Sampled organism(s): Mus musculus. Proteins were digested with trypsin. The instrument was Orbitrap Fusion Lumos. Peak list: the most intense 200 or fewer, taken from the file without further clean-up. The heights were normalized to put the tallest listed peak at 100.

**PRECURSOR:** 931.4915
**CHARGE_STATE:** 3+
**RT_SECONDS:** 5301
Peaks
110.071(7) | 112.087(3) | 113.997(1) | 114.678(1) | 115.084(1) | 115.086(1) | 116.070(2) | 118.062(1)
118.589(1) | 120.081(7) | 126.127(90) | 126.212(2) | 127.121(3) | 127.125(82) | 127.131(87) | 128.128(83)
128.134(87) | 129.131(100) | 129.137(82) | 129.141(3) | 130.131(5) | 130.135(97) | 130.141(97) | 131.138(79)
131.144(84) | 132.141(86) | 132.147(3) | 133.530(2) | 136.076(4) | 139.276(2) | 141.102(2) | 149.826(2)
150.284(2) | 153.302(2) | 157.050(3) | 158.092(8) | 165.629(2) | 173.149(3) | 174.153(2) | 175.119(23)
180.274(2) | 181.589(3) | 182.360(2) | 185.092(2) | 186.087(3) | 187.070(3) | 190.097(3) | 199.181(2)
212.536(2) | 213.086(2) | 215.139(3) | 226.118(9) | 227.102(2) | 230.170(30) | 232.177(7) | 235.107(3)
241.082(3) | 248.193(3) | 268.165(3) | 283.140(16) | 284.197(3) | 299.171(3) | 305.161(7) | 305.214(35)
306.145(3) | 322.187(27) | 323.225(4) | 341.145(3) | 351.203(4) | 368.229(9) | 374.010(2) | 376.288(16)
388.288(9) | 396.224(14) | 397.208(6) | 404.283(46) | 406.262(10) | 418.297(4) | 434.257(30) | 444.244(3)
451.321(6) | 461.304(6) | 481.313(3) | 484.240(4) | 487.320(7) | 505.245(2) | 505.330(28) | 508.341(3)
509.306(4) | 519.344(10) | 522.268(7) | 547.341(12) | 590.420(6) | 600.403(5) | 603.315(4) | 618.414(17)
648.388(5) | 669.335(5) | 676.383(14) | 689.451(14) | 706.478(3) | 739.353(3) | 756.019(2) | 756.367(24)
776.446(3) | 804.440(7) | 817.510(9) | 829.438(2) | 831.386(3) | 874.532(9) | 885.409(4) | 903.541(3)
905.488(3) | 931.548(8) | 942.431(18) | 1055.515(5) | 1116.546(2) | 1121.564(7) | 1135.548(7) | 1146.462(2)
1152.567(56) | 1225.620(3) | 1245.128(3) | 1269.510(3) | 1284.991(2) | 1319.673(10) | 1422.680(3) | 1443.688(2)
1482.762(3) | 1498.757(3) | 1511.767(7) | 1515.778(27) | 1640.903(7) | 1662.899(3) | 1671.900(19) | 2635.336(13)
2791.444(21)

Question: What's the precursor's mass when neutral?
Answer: From (m/z − 1.00728) × 3 we get 2791.453 Da.

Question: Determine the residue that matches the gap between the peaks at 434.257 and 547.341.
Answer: Observed difference: 113.084. Matching residue: leucine or isoleucine (L/I). Residue mass: 113.084.

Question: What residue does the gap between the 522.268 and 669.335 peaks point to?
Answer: The gap amounts to 147.067; the matching residue is phenylalanine (F) at residue mass 147.068.

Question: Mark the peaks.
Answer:
- tag reporter, 129.131
- tag reporter, 130.141
- tag reporter, 130.135
- tag reporter, 126.127
- tag reporter, 127.131
- tag reporter, 128.134
- tag reporter, 132.141
- tag reporter, 131.144
- tag reporter, 128.128
- tag reporter, 129.137
- tag reporter, 127.125
- tag reporter, 131.138
- y(10), 1152.567
- cleaved tag, 305.214
- b(1), 434.257
- y(2), 322.187
- y(6), 756.367
- y(1), 175.119
- y(12), 1671.900
- y(8), 942.431
- b(3), 676.383
- b(2), 547.341
- a(1), 406.262
- a(2), 519.344
- y(3)^2, 226.118
- y(1)-NH3, 158.092
- immonium F, 120.081
- b(4), 804.440
- b(7), 1121.564
- b(9), 1640.903
- y(2)-NH3, 305.161
- y(4), 522.268
- y(10)-NH3, 1135.548
- internal-PLGE, 397.208
- y(5), 669.335
- y(9), 1055.515
- tag reporter, 130.131
- a(3), 648.388
- y(7), 885.409
- internal-PLGES, 484.240
- a(4), 776.446
- tag reporter, 129.141
- internal-PLG, 268.165
- b(5), 905.488
- tag reporter, 127.121
- immonium R-NH3, 112.087
- tag reporter, 132.147
- internal-SFA, 306.145
- y(4)-NH3, 505.245

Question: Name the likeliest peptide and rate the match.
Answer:
* (+304.21)-ELEQTTDSK(+304.21)PLGESFAEFR: 99%

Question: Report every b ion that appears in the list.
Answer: b1, b2, b3, b4, b5, b7 and b9.

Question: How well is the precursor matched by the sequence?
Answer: That is an error of 0.0 ppm, since the calculated m/z is 931.4915.

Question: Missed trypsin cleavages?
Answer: Missed sites: 0.

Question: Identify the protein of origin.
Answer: Synergin gamma (Synrg, Q5SV85), residues 540 to 558.